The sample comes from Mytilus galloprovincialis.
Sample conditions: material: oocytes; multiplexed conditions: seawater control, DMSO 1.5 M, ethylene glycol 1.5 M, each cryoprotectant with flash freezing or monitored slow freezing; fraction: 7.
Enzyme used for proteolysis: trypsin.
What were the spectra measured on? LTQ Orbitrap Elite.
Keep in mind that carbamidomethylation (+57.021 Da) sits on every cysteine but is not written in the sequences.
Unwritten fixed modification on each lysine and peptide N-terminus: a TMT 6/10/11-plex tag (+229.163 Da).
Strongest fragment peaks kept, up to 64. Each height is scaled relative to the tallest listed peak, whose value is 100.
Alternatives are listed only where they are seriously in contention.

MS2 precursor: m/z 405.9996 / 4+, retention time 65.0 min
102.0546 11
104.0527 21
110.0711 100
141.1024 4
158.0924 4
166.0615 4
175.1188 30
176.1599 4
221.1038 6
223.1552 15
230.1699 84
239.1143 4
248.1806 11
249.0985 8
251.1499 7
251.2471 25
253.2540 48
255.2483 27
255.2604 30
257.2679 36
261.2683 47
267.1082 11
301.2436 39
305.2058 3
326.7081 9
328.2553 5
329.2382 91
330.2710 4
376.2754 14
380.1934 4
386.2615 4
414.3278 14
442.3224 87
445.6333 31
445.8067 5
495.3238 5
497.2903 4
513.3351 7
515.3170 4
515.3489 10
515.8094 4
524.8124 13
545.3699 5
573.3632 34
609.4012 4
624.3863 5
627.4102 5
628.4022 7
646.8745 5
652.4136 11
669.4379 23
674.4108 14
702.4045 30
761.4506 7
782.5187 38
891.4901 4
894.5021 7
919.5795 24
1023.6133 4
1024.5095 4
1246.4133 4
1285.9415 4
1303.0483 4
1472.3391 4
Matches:
#1 VLMEHIHKR - 0.90
Modifications: only the fixed ones
Molecular formula: C67[13C]8H127N19[15N]2O16S
Monoisotopic mass: 1619.9699 Da
Precursor mass error: -0.4 ppm
Backbone bonds with an ion: 7 of 8
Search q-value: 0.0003
From protein: Ribosomal protein L19 (MGAL_10B048134, A0A8B6C9W6)
Position in protein: 135-143
Organism: Mytilus galloprovincialis
Peak assignments: 102.0546 imm(E), 104.0527 imm(M), 110.0711 imm(H), 158.0924 y1-NH3, 175.1188 y1, 223.1552 int. HI-CO, 230.1699 whole tag, 239.1143 int. EH-CO, 249.0985 int. EH-H2O, 251.1499 int. HI, 267.1082 int. EH, 301.2436 a1, 326.7081 y3-NH3 2+, 329.2382 b1, 380.1934 int. EHI, 414.3278 a2, 442.3224 b2, 495.3238 int. HK, 515.3489 y2-NH3, 515.8094 y6-H2O 2+, 524.8124 y6 2+, 545.3699 a3, 573.3632 b3, 646.8745 y8 2+, 652.4136 y3-NH3, 669.4379 y3, 674.4108 a4, 702.4045 b4, 782.5187 y4, 919.5795 y5